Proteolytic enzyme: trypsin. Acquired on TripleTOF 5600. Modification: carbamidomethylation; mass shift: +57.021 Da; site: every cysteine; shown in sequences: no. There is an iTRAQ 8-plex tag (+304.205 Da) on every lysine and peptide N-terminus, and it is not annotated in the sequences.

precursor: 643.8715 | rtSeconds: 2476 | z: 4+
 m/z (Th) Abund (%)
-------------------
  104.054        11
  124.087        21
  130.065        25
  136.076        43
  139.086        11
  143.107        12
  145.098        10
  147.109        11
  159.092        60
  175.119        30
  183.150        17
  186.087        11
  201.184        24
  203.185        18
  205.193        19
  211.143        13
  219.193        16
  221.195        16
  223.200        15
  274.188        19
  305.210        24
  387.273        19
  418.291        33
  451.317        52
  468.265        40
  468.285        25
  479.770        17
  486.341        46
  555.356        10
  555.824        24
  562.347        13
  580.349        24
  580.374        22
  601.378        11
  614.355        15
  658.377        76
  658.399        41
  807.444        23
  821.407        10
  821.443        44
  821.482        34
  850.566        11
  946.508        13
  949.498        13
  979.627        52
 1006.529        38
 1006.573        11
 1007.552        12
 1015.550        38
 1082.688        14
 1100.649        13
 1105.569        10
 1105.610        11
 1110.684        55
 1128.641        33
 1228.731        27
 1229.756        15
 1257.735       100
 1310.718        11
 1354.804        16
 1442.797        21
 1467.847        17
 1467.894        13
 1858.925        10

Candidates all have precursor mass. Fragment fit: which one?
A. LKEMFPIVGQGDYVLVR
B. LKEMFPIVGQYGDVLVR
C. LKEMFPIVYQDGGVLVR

The answer is LKEMFPIVGQYGDVLVR, option B. b and y ion matches: 15 for A, 17 for B and 14 for C.

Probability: 0.99
Identified fragments: y1 175.119; y2 274.188; y3 387.273; y4 486.341; y5 601.378; y6 658.399; y7 821.443; y8 949.498; y9 1006.529; y10 1105.610; y12++ 658.377; b1 418.291; b3 979.627; b4 1110.684; b5 1257.735; b6 1354.804; b7 1467.894; a4 1082.688; a5 1229.756; int(PI-CO) 183.150; int(GQ) 186.087; int(PI) 211.143; imm M 104.054; imm Y 136.076